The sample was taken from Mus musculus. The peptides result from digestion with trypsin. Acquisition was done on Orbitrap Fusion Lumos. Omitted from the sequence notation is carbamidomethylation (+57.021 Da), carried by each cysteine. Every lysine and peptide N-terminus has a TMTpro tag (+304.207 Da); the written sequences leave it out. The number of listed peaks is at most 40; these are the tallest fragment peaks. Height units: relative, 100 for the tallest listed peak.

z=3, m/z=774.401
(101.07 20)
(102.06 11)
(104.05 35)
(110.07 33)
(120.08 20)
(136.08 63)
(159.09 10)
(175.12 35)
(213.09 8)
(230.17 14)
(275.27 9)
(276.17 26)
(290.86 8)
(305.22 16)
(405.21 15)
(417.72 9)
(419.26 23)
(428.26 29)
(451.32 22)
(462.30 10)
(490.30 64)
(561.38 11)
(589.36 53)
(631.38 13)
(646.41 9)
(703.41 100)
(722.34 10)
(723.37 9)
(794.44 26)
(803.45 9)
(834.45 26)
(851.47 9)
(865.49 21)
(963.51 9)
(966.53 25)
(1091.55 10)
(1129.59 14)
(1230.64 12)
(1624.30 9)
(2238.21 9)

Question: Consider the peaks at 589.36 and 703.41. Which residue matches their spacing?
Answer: Observed 114.05, residue mass 114.04, matched to asparagine (N).

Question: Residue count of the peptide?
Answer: The peptide has 17 residues.

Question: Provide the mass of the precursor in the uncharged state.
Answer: Take the m/z, subtract 1.00728, multiply what remains by 3, and you get 2320.181 Da.

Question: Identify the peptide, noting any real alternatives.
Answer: NAVNMQETYTAYLIETR
Est. probability: 99%

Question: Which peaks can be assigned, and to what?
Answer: {"101.07": "immonium Q", "102.06": "immonium E", "104.05": "immonium M", "136.08": "immonium Y", "175.12": "y1", "276.17": "y2", "305.22": "intact tag", "405.21": "y3", "419.26": "b1", "462.30": "a2", "490.30": "b2", "589.36": "b3", "631.38": "y5", "703.41": "b4", "794.44": "y6", "834.45": "b5", "865.49": "y7", "966.53": "y8", "1091.55": "b7", "1129.59": "y9", "1230.64": "y10"}

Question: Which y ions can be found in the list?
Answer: y1, y2, y3, y5, y6, y7, y8, y9 and y10.

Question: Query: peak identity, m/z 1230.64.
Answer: The m/z 1230.64 peak is y10, meaning the last 10 residues (TYTAYLIETR), charge 1+.